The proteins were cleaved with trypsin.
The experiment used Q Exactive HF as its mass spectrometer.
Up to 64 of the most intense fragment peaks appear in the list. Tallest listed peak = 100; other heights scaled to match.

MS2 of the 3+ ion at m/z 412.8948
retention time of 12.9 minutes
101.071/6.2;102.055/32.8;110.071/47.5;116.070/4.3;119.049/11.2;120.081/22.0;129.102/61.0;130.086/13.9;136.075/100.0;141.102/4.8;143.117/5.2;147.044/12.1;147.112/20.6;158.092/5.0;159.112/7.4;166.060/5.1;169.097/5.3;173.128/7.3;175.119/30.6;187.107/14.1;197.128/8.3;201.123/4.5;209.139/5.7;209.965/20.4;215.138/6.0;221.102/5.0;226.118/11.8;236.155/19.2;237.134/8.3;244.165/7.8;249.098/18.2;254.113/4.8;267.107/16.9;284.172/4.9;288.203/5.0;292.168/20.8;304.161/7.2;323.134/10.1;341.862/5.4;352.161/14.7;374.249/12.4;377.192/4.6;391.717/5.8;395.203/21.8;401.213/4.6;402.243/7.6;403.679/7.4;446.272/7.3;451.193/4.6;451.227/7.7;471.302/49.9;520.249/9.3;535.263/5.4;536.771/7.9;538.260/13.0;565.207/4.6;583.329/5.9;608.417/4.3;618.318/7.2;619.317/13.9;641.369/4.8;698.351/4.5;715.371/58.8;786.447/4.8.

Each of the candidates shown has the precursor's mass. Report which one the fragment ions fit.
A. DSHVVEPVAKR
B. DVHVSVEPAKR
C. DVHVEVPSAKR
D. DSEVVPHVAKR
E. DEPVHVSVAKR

(B)

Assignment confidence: secure
Matched peaks: 471.30: y4, 110.07: immonium H, 102.06: immonium E, 175.12: y1, 236.16: y4++, 352.16: b3, 187.11: a2, 619.32: b6-H2O, 538.26: b5, 374.25: y3, 226.12: b4++, 520.25: b5-H2O, 451.23: b4, 158.09: y1-NH3, 786.45: y7